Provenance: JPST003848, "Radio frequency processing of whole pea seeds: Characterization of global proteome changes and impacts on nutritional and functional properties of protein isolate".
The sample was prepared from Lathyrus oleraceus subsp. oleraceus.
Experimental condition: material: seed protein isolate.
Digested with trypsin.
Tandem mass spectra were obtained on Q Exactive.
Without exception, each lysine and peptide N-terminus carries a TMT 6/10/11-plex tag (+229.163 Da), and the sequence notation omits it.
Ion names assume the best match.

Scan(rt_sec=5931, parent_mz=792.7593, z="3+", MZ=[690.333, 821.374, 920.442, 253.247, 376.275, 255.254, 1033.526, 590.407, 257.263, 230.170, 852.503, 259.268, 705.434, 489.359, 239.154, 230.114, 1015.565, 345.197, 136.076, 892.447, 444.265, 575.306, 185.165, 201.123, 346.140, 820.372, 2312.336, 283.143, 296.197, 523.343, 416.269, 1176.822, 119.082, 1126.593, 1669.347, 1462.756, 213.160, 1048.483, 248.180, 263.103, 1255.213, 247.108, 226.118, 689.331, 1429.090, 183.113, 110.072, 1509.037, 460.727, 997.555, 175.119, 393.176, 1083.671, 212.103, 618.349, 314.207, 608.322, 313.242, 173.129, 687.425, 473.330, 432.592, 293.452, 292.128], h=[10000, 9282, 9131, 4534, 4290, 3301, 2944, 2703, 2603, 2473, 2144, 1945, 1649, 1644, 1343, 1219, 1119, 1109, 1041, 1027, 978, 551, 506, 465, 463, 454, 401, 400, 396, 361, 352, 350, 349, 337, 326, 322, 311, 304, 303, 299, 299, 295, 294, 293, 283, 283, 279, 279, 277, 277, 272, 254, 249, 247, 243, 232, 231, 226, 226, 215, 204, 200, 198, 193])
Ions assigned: 136.076 [Imm-Y]; 173.129 [int. VT-CO]; 183.113 [int. VT-H2O]; 185.165 [int. VL-CO]; 201.123 [int. VT]; 212.103 [int. TQ-H2O]; 213.160 [int. VL]; 230.114 [int. TQ]; 230.170 [cleaved tag]; 263.103 [int. FD]; 292.128 [int. QY]; 296.197 [int. LVT-H2O]; 314.207 [int. LVT]; 345.197 [b1+]; 346.140 [int. VMD]; 376.275 [y1+]; 393.176 [int. TQY]; 416.269 [a2+]; 444.265 [b2+]; 489.359 [y2+]; 575.306 [b3+]; 590.407 [y3+]; 687.425 [y4-H2O+]; 690.333 [b4+]; 705.434 [y4+]; 821.374 [b5+]; 852.503 [y5+]; 892.447 [a6+]; 920.442 [b6+]; 997.555 [y6-H2O+]; 1015.565 [y6+]; 1033.526 [b7+]; 1126.593 [y7-NH3+]
Ranked matches:
  DVMDMVLVTQYFDTLK: near certain
Mods: only the fixed ones
Calculated monoisotopic mass: 2375.2522 Da
Error: +1.6 ppm
Intensity explained: 73%
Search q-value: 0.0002
Residues whose order the peaks leave open: V8-Q10